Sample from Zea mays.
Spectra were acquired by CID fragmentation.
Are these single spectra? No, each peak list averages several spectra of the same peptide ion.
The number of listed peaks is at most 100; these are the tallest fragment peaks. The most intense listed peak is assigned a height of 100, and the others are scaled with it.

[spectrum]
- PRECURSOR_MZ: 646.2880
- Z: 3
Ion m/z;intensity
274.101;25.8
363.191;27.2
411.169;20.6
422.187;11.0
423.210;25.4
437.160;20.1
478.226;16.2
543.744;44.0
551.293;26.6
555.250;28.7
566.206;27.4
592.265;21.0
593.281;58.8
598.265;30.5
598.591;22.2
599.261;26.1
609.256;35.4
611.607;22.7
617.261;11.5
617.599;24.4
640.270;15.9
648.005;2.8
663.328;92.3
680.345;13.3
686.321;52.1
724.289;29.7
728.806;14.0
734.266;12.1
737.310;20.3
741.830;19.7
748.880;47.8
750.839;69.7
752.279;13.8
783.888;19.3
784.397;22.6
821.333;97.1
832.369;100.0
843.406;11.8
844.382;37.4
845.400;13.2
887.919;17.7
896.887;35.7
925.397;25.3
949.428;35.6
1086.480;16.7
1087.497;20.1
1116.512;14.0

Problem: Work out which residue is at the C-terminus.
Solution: R, arginine.

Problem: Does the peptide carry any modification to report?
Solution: No, there is none to report.

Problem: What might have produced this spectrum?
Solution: SGEYEWVHKPDMDTSR - 99%

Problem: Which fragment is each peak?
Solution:
mz,ion
274.101,b3
363.191,y3
411.169,y7²⁺
423.210,internal WVH
437.160,b4
478.226,y4
543.744,y9²⁺
551.293,internal WVHK
555.250,y13³⁺
566.206,b5
593.281,y10²⁺
598.265,b10-H2O²⁺
609.256,y5
617.261,y15³⁺
617.599,y15³⁺ iso1
640.270,precursor-H2O³⁺
686.321,y11²⁺
724.289,y6
734.266,b6-H2O
741.830,y12-H2O²⁺
750.839,y12²⁺
752.279,b6
821.333,y7
832.369,y13²⁺
896.887,y14²⁺
925.397,y15²⁺
949.428,y8
1086.480,y9
1087.497,y9 iso1
1116.512,b9